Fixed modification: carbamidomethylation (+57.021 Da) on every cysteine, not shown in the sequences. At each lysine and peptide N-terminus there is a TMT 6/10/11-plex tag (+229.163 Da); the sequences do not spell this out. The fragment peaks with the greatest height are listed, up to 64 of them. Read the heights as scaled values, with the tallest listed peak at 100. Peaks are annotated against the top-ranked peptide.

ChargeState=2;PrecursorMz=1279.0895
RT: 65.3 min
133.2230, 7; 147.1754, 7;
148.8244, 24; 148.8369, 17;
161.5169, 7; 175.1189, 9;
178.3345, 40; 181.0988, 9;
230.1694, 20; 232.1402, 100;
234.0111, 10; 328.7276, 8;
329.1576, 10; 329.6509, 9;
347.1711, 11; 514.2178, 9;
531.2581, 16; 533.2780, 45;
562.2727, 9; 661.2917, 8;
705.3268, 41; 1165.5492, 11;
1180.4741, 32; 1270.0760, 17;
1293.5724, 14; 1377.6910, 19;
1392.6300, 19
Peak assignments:
y1: 175.12
y2: 232.14
y3: 347.17
y5: 531.26
y10: 1165.55
y12: 1377.69
b3: 533.28
b5: 705.33
b10: 1180.47
b11: 1293.57
b12: 1392.63
y3-H2O: 329.16
y5-NH3: 514.22
prec-H2O++: 1270.08
whole tag: 230.17
Possible identities:
1) STDGDSGSEDLVYTIEQPSN[Deamidated]GR | 0.90
PTMs: deamidation on N20 | Monoisotopic mass: 2556.1666 Da | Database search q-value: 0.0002 | Organism: Homo sapiens

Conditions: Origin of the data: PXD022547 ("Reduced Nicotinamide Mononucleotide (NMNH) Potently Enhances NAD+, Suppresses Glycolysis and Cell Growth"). The specimen is from Homo sapiens. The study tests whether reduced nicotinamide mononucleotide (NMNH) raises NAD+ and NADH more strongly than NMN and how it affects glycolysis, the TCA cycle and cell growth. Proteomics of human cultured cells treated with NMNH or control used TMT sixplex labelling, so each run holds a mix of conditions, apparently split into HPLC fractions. Cleavage enzyme: trypsin. MS2 spectra: HCD, acquired on Orbitrap Fusion Lumos.